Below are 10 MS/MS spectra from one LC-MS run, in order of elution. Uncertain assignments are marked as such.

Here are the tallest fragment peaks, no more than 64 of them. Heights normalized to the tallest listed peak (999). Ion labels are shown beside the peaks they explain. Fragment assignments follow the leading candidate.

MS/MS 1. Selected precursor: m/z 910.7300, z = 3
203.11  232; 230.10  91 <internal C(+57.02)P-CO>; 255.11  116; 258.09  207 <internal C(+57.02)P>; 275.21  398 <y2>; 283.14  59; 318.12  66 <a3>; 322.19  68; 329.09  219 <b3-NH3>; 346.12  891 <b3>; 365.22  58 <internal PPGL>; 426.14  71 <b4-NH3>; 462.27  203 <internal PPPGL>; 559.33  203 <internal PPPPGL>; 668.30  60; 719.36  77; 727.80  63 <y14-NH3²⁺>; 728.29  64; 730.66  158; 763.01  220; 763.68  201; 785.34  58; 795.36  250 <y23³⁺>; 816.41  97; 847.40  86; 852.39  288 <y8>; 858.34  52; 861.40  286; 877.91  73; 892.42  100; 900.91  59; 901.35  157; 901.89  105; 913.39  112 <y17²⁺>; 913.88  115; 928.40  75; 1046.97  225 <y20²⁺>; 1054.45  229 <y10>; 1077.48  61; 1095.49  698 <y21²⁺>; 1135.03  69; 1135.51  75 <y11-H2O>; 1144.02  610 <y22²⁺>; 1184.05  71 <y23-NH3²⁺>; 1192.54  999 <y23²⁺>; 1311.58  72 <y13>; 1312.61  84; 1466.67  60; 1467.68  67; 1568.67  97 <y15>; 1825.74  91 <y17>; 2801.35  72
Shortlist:
#1 GQC(+57.02)PPPPGLPC(+57.02)PC(+57.02)TGVSDC(+57.02)SGGTDKK via the M+1 peak	fairly confident
Molecular formula: C110H177N33O40S4
Backbone bonds with an ion: 10 of 25
Organism: Homo sapiens
Precursor neutral mass: 2729.168 Da (M+1 peak)
Residues whose order the peaks leave open: G1-C3, P7-L9, P10-C11, P12-C13, T14-V16, S17-D18, C19-D24

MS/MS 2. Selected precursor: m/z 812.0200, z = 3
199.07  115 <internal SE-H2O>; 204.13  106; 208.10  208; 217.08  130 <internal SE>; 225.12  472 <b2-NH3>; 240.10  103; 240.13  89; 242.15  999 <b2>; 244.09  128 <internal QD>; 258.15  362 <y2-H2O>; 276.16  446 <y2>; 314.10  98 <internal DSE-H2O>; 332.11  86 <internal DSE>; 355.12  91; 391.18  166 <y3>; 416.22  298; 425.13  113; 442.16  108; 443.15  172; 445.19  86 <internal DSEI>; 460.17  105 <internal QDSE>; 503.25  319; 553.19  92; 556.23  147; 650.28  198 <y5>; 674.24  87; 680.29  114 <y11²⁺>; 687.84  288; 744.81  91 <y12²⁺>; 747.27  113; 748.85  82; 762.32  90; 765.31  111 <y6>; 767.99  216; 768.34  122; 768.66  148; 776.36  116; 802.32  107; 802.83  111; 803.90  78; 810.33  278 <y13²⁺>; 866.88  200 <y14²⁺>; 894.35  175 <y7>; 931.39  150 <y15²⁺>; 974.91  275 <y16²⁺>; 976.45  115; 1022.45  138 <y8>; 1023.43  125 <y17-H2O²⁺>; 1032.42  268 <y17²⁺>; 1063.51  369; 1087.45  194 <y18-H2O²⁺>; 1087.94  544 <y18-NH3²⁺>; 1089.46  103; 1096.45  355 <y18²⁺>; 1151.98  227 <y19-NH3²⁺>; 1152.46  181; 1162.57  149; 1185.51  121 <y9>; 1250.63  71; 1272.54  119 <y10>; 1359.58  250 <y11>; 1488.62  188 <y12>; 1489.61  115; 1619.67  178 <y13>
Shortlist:
#1 LQQDSEIMESSYKEDQMDEK via the M+1 peak	fairly confident
Molecular formula: C99H157N25O42S2
Backbone bonds with an ion: 16 of 19
Organism: Homo sapiens
Precursor neutral mass: 2433.038 Da (M+1 peak)
Residues whose order the peaks leave open: L1-Q2, Q16-M17, E19-K20

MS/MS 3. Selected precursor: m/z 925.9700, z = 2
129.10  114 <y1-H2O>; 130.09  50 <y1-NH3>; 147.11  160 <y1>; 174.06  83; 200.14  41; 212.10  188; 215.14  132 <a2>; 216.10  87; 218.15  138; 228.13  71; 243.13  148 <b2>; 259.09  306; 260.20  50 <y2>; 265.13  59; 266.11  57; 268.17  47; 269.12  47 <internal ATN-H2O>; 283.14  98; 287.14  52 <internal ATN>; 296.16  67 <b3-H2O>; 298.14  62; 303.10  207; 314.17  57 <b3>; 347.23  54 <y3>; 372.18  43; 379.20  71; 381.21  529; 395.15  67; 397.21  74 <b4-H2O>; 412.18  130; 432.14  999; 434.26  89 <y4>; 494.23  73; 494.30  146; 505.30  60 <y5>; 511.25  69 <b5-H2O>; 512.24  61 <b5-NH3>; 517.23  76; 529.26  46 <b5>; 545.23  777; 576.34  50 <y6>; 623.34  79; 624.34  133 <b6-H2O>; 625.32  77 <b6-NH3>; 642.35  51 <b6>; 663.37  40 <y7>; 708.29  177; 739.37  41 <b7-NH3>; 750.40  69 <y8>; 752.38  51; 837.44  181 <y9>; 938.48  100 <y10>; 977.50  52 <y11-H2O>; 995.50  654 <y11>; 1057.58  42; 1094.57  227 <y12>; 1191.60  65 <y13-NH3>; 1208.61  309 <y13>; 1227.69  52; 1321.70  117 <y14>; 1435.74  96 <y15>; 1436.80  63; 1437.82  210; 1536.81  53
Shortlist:
#1 ELATNLNVGTSSSAASSLK via the M+1 peak	fairly confident
Molecular formula: C76H132N22O31
Backbone bonds with an ion: 17 of 18
Precursor neutral mass: 1849.925 Da (M+1 peak)
Residues whose order the peaks leave open: E1-L2

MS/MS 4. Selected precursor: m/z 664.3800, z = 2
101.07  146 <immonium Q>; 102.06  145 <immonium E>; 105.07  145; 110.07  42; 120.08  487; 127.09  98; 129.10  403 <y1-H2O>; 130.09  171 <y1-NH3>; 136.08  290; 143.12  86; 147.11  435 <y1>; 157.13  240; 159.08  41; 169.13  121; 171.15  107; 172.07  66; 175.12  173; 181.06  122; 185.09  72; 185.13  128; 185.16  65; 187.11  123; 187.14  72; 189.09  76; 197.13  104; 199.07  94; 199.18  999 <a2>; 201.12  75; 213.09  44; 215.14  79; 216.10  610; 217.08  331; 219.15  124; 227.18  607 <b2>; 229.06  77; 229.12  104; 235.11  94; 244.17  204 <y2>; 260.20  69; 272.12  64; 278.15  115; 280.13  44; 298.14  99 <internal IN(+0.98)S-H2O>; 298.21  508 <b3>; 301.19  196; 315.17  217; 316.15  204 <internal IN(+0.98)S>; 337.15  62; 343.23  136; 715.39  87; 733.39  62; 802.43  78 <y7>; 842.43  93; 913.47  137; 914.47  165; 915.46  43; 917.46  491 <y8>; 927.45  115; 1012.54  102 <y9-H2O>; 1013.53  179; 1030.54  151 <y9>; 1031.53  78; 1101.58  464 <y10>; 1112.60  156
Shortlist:
#1 IIAIN(+0.98)SELTQPK	confident
Molecular formula: C59H102N14O20
Backbone bonds with an ion: 6 of 11
Organism: Homo sapiens
Precursor neutral mass: 1326.745 Da
Residues whose order the peaks leave open: S6-Q10

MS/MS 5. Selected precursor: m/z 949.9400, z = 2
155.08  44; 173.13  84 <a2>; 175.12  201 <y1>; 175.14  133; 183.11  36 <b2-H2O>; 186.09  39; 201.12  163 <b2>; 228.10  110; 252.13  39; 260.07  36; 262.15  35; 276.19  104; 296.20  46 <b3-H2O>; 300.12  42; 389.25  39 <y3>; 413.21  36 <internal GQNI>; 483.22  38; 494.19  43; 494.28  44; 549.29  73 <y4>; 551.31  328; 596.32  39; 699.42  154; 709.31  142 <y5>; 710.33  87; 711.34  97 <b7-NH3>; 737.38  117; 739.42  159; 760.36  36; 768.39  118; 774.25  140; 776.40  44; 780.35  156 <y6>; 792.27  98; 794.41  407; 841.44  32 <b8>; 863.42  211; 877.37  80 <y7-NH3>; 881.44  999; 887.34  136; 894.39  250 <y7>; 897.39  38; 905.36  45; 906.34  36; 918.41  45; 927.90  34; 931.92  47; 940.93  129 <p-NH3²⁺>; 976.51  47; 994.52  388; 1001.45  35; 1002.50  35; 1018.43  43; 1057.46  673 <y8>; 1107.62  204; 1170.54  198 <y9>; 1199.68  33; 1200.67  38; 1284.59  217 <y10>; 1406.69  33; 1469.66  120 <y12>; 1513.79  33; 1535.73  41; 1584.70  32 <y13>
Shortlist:
#1 LSLDGQNIYNAC(+57.02)C(+57.02)TLR via the M+1 peak	fairly confident
Molecular formula: C78H128N24O27S2
Backbone bonds with an ion: 12 of 15
Organism: Homo sapiens
Precursor neutral mass: 1897.865 Da (M+1 peak)
Residues whose order the peaks leave open: L1-S2, G5-Q6, T14-L15

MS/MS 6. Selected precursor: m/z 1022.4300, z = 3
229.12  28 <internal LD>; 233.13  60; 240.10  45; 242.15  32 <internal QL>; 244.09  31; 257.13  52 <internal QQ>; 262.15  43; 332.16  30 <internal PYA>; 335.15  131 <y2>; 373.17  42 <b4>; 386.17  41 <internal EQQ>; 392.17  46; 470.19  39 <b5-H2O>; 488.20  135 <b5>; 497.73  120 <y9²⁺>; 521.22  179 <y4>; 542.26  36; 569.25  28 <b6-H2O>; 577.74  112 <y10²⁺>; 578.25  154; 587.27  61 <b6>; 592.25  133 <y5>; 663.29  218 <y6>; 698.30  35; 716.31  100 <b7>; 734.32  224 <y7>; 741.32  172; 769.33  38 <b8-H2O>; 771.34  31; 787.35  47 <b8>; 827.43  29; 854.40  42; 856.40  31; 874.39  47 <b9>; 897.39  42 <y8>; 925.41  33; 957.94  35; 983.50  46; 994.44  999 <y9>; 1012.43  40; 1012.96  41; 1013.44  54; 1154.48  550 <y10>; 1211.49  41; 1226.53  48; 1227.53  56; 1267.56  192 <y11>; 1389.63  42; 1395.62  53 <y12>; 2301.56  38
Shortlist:
#1 SGLDDVEASSSYSN(+0.98)EQQLC(+57.02)PYAAAGEC(+57.02)R	tentative
#2 SGLDDVEASSSYSNEQ(+0.98)QLC(+57.02)PYAAAGEC(+57.02)R	doubtful
#3 SGLDDVEASSSYSNEQQLC(+57.02)PYAAAGEC(+57.02)R via the M+1 peak	doubtful
Organism: Homo sapiens
Precursor neutral mass: 3064.268 Da

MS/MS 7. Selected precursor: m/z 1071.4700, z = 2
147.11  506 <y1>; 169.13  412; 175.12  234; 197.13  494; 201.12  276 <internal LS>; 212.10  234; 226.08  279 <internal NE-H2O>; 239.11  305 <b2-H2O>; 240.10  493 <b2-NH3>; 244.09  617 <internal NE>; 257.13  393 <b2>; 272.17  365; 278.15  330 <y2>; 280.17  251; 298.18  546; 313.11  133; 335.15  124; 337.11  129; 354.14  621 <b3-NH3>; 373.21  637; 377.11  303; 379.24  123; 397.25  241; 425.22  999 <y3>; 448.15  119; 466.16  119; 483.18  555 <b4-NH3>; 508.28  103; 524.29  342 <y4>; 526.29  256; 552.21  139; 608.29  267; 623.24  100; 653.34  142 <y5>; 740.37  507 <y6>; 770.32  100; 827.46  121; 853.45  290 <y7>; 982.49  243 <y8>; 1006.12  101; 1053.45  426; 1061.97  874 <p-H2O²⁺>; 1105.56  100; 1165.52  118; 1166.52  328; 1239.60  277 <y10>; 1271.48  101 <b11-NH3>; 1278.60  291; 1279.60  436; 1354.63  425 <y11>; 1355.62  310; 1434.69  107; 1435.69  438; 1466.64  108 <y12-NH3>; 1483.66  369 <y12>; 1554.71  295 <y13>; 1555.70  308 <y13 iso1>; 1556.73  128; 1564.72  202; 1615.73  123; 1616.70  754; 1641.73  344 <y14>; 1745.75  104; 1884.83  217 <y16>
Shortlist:
#1 QQNESAEDEQELSEVFMK via the M+1 peak	fairly confident
Molecular formula: C88H137N23O37S
Backbone bonds with an ion: 14 of 17
Organism: Homo sapiens
Precursor neutral mass: 2140.925 Da (M+1 peak)
Residues whose order the peaks leave open: N3-E4, E9-Q10

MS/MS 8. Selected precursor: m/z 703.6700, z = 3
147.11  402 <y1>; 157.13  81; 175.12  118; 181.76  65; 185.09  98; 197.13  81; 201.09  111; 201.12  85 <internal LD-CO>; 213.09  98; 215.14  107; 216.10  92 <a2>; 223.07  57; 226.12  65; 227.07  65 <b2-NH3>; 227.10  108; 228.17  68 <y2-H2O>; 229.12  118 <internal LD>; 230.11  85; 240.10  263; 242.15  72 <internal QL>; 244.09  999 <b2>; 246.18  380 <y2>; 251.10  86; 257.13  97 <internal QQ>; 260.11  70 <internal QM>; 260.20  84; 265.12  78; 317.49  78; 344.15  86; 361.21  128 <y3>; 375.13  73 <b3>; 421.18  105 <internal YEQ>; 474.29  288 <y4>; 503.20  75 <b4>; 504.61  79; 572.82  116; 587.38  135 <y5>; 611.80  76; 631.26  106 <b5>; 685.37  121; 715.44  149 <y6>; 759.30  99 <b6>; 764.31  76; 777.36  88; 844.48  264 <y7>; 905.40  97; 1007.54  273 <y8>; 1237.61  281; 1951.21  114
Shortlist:
#1 DQMQQQLNDYEQLLDVK via the M+1 peak	tentative
#2 DQMQQQLN(+0.98)DYEQLLDVK	tentative
Organism: Homo sapiens
Precursor neutral mass: 2107.988 Da (M+1 peak)

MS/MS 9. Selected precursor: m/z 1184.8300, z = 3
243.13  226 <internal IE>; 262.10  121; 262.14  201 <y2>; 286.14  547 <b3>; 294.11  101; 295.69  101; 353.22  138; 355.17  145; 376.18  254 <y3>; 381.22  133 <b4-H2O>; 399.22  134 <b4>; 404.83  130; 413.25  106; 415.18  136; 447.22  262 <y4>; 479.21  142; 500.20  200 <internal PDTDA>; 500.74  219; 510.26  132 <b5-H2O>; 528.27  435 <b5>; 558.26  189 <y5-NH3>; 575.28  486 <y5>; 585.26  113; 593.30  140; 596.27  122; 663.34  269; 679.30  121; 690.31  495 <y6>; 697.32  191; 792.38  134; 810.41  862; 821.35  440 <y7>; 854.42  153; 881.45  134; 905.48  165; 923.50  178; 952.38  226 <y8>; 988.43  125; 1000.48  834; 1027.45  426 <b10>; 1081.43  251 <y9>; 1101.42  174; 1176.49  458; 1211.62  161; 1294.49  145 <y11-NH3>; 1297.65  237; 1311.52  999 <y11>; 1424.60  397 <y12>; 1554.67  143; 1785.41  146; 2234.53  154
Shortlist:
#1 EGVIEPDTDAPQEMGDENAEITEEMMDQANDK via the M+1 peak	fairly confident
Molecular formula: C142H223N37O63S3
Backbone bonds with an ion: 14 of 31
Organism: Homo sapiens
Precursor neutral mass: 3551.468 Da (M+1 peak)
Residues whose order the peaks leave open: E1-V3, P6-A10, P11-E20, T22-E23, D31-K32

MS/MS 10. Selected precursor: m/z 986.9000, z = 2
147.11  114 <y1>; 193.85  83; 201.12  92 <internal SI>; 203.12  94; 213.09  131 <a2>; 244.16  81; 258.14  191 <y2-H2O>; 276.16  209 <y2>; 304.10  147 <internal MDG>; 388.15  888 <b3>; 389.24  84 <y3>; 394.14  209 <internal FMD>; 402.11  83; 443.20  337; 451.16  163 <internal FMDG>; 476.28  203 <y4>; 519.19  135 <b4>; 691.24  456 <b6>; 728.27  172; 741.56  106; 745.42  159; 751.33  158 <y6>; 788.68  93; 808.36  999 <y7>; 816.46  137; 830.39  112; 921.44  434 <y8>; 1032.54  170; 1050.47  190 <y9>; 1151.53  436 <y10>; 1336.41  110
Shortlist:
#1 (-17.03)-QEFMDGMTELGC(+57.02)DSIEK	confident
Molecular formula: C81H125N19O32S3
Backbone bonds with an ion: 12 of 16
Organism: Homo sapiens
Precursor neutral mass: 1971.785 Da
Residues whose order the peaks leave open: Q1-F3, D5-G6, C12-D13

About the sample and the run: The sample was prepared from Homo sapiens. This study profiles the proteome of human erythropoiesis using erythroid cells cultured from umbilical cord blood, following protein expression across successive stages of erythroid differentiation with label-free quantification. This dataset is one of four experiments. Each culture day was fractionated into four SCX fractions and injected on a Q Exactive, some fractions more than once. Sample details: material: erythroid cells differentiated from umbilical cord blood; fraction: SCX fraction 2; method: label-free, Q Exactive. Digestion enzyme: trypsin. Fragment ions were generated by HCD.